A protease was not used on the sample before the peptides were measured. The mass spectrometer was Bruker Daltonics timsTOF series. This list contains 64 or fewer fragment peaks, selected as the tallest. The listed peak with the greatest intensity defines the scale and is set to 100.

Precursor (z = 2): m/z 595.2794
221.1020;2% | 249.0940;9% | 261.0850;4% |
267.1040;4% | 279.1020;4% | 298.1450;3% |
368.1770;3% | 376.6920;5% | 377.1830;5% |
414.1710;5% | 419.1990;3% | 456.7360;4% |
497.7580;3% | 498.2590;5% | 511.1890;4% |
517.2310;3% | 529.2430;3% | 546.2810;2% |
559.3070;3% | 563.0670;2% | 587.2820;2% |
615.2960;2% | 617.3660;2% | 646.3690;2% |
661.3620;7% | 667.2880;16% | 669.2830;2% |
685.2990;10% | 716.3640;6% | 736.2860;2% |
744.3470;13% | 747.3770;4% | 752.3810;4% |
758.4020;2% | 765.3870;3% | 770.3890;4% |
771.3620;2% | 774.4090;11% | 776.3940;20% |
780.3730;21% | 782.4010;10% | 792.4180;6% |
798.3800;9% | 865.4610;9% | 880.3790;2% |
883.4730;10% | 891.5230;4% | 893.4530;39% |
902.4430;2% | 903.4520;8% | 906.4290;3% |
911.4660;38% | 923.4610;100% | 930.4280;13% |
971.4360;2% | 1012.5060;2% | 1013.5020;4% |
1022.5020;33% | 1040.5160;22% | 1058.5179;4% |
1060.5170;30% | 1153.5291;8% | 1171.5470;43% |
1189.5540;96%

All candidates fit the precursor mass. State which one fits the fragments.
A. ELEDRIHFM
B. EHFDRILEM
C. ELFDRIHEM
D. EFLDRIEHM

Final answer: B, EHFDRILEM. In terms of matched b and y ions, the counts are 3 for A, 11 for B, 6 for C and 5 for D.

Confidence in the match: very high
Matched peaks: 249.0940 b2-H2O; 261.0850 y2-H2O; 267.1040 b2; 279.1020 y2; 414.1710 b3; 419.1990 int(FDR); 511.1890 b4-H2O; 661.3620 y5; 667.2880 b5-H2O; 685.2990 b5; 770.3890 a6; 776.3940 y6; 780.3730 b6-H2O; 798.3800 b6; 883.4730 a7; 893.4530 b7-H2O; 906.4290 y7-NH3; 911.4660 b7; 923.4610 y7; 1012.5060 a8; 1022.5020 b8-H2O; 1040.5160 b8; 1060.5170 y8; 1189.5540 prec